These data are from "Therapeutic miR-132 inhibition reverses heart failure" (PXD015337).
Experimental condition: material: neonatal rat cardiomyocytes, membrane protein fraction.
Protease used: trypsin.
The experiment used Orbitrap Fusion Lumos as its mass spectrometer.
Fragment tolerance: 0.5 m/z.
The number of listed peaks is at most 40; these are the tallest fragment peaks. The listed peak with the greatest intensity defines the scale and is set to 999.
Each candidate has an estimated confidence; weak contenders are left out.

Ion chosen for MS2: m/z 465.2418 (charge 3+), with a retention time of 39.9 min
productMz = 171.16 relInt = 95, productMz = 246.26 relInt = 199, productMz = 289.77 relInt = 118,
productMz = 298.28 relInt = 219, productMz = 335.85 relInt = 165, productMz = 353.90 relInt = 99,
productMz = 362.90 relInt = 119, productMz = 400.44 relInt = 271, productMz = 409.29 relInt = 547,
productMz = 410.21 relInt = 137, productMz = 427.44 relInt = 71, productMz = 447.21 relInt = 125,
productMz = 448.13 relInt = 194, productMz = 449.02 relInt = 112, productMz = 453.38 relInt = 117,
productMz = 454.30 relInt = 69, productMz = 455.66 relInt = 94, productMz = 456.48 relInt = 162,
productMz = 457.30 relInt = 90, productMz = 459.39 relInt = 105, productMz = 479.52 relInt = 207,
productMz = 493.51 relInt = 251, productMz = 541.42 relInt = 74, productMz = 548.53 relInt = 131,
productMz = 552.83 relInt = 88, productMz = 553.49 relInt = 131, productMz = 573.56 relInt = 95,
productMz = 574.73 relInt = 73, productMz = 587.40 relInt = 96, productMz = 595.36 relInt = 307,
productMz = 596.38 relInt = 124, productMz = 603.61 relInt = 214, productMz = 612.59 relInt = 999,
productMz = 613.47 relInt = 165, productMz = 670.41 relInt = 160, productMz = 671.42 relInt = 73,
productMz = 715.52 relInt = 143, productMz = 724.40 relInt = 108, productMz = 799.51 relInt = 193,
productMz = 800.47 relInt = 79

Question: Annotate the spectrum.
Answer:
246.26 y2
409.29 y3
595.36 y4
298.28 y4(2+)
724.40 y5
362.90 y5(2+)
427.44 y6(2+)
548.53 y8(2+)
612.59 y9(2+)
171.16 b2
541.42 b5
670.41 b6
335.85 b6(2+)
799.51 b7
400.44 b7(2+)
493.51 b8(2+)
353.90 y5-18(2+)
459.39 prec-18(3+)
410.21 y3 isotope
596.38 y4 isotope
671.42 b6 isotope
800.47 b7 isotope

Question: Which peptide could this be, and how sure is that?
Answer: AVKELEEWYAR [99%]

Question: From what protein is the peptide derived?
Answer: Clathrin light chain A (Clta, P08081), residues 139 to 149.

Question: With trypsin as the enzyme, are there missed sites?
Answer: 1 found, after K3.

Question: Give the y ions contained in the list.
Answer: y2, y3, y4, y5, y6, y8 and y9.